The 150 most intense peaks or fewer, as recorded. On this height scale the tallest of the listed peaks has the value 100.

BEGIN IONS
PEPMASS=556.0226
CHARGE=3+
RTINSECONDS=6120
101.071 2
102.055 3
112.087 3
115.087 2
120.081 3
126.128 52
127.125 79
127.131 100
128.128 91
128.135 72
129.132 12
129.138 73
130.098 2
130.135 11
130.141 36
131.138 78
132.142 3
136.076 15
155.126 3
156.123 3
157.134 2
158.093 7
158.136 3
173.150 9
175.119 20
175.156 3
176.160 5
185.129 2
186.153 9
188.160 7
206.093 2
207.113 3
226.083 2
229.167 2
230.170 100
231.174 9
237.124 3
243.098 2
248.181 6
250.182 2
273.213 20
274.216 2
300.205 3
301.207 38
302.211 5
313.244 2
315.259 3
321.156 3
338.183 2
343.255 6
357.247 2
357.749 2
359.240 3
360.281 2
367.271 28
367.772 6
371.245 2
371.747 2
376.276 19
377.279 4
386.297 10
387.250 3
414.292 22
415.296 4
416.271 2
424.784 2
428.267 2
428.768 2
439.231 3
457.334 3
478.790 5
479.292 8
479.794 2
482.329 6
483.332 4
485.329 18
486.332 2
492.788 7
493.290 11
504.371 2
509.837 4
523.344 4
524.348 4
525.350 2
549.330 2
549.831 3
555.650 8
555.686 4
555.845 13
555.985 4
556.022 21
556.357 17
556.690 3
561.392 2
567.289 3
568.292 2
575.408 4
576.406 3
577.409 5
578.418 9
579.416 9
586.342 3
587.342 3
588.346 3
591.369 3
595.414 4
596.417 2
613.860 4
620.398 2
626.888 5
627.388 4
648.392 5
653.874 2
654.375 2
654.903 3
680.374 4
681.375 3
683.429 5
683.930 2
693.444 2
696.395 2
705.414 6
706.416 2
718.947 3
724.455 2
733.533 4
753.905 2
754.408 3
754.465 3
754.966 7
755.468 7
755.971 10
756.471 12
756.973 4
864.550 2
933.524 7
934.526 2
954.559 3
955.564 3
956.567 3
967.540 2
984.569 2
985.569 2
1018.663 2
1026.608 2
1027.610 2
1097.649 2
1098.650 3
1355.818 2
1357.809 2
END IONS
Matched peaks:
* 126.128 = reporter ion
* 127.125 = reporter ion
* 127.131 = reporter ion
* 128.128 = reporter ion
* 128.135 = reporter ion
* 129.132 = reporter ion
* 129.138 = reporter ion
* 130.135 = reporter ion
* 130.141 = reporter ion
* 131.138 = reporter ion
* 132.142 = reporter ion M+1
* 136.076 = immonium Y
* 230.170 = whole tag
* 231.174 = whole tag M+1
* 273.213 = a1
* 274.216 = a1 M+1
* 301.207 = b1
* 302.211 = b1 M+1
* 367.271 = y2²⁺
* 367.772 = y2²⁺ M+1
* 376.276 = y1
* 377.279 = y1 M+1
* 386.297 = a2
* 414.292 = b2
* 415.296 = b2 M+1
* 416.271 = y3-NH3²⁺
* 424.784 = y3²⁺
* 457.334 = a3
* 485.329 = b3
* 486.332 = b3 M+1
* 509.837 = y5²⁺
* 556.022 = p³⁺
* 556.357 = p³⁺ M+1
* 556.690 = p³⁺ M+2
* 591.369 = y6²⁺
* 620.398 = a4
* 626.888 = y7²⁺
* 627.388 = y7²⁺ M+1
* 648.392 = b4
* 683.429 = y8²⁺
* 683.930 = y8²⁺ M+1
* 705.414 = b5
* 706.416 = b5 M+1
* 733.533 = y2
* 933.524 = b7
* 934.526 = b7 M+1
* 1018.663 = y5
Interpretation: [TMT6plex]-AIAYGLDK[TMT6plex]K[TMT6plex]
Certainty: 50%
Runners-up: [TMT6plex]-ALAYGLDK[TMT6plex]K[TMT6plex] 50%
The I/L forms fit the peaks equally well.
Observed mass: 1665.046 Da

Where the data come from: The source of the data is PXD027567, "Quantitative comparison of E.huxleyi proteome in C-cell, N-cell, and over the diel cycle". The sample derives from Emiliania huxleyi. The enzyme used for digestion was trypsin. Fragmentation was carried out by HCD, with Q Exactive HF as the instrument.